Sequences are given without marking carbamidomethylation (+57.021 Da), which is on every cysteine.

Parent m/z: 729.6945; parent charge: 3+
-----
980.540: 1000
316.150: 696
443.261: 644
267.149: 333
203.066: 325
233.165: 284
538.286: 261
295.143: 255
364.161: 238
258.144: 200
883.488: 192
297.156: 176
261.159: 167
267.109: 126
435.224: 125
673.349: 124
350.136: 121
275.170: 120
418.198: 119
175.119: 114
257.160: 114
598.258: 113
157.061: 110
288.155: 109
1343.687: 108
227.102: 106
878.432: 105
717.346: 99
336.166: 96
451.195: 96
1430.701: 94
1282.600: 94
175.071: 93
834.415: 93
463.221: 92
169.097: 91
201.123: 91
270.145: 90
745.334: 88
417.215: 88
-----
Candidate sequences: {"SDLFFFSPEHPPLTEPAQK": "very high"}
PTMs: none
Molecular formula: C103H147N23O30
Bonds covered: 9 of 18
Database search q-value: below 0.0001
Observed mass: 2186.062 Da
Residues whose order the peaks leave open: S1-D2, F5-S7, P8-H10, P12-L13, T14-E15, P16-A17, Q18-K19
Assignments:
-----
980.540: 1000 <y9>
316.150: 696 <b3>
443.261: 644 <y4>
267.149: 333 <internal FF-CO>
203.066: 325 <b2>
233.165: 284 <internal LF-CO>
538.286: 261 <internal PPLTE>
295.143: 255 <internal FF>
364.161: 238 <internal PEH>
258.144: 200 <y2-NH3>
883.488: 192 <y8>
297.156: 176 <internal PAQ>
261.159: 167 <internal LF>
267.109: 126 <internal EH>
435.224: 125 <a4>
673.349: 124 <y6>
350.136: 121 <none>
275.170: 120 <y2>
418.198: 119 <none>
175.119: 114 <none>
257.160: 114 <y2-H2O>
598.258: 113 <none>
157.061: 110 <none>
288.155: 109 <a3>
1343.687: 108 <y12>
227.102: 106 <internal PE>
878.432: 105 <none>
717.346: 99 <none>
336.166: 96 <none>
451.195: 96 <internal SPEH>
1430.701: 94 <none>
1282.600: 94 <none>
175.071: 93 <a2>
834.415: 93 <none>
463.221: 92 <b4>
169.097: 91 <internal PA>
201.123: 91 <none>
270.145: 90 <none>
745.334: 88 <none>
417.215: 88 <none>
-----

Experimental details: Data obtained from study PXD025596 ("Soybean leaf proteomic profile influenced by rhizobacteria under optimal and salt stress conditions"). Material from Glycine max was analysed. Leaf protein extracted with a plant total protein kit after methanol/acetone washes, tryptic digestion, shotgun LC-MS/MS on Orbitrap, Mascot search against soybean RefSeq. Recorded for this sample: material: leaf; setting: growth chamber, vermiculite; time: 28 days after planting. Digest: trypsin. Acquired on Q Exactive HF.